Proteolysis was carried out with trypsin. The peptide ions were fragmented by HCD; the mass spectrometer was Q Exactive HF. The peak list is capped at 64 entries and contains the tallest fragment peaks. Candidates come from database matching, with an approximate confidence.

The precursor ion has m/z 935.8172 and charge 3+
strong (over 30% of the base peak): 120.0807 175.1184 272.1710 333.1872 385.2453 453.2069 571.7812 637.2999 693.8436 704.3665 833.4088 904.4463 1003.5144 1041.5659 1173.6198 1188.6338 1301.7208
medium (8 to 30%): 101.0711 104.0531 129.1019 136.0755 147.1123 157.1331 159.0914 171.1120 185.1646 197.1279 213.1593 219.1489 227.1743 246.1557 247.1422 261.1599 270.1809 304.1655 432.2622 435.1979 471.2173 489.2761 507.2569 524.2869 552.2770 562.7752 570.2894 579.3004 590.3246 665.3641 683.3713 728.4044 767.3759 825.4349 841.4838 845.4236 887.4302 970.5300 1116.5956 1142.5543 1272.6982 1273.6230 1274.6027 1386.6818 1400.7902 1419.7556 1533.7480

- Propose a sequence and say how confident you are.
  RLGHDFVSTEMLFVGIVAENTGVSAR (prob. 0.99)

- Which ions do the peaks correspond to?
  904.4463,y9
1173.6198,y12
1003.5144,y10
571.7812,b10²⁺
833.4088,y8
120.0807,F immonium
637.2999,b11²⁺
704.3665,y7
693.8436,b12²⁺
333.1872,y3
175.1184,y1
1116.5956,y11
767.3759,b13²⁺
1272.6982,y13
825.4349,b7
562.7752,b10-H2O²⁺
1142.5543,b10
489.2761,y5
1386.6818,b12
845.4236,b15²⁺
213.1593,internal IV
104.0531,M immonium
590.3246,y6
185.1646,internal IV-CO
171.1120,internal LG
579.3004,b5
270.1809,internal VGI
1419.7556,y14
304.1655,internal FVG
507.2569,b9²⁺
261.1599,internal LF
1533.7480,b13
246.1557,y2
219.1489,internal FV-CO
247.1422,internal FV